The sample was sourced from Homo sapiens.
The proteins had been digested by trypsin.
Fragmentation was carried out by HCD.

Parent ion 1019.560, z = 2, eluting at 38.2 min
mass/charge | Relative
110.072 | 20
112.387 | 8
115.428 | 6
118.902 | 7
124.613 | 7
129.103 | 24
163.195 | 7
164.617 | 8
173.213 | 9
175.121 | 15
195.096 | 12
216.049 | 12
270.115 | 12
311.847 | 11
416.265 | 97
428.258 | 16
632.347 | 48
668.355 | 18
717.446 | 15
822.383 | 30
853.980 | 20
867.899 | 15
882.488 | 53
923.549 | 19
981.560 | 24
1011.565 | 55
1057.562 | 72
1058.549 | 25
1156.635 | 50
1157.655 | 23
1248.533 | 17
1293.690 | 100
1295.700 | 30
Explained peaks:
y_1	175.12
y_4	416.27
y_6	668.36
y_9	1057.56
y_10	1156.64
y_11	1293.69
b_6	632.35
b_8	882.49
b_9	981.56
imm H	110.07
What it could be:
  GFKGELIHVFNKHDGALR (prob. 90%)
Molecular formula: C93H144N28O24
Intensity explained: 56%
Cleavages seen: 7 of 17
Protein match: Cytosolic 5'-nucleotidase 3A (NT5C3A, Q9H0P0)
Observed mass: 2037.105 Da
Order not shown by the fragments: G1-L6, F10-K12, H13-D14, G15-L17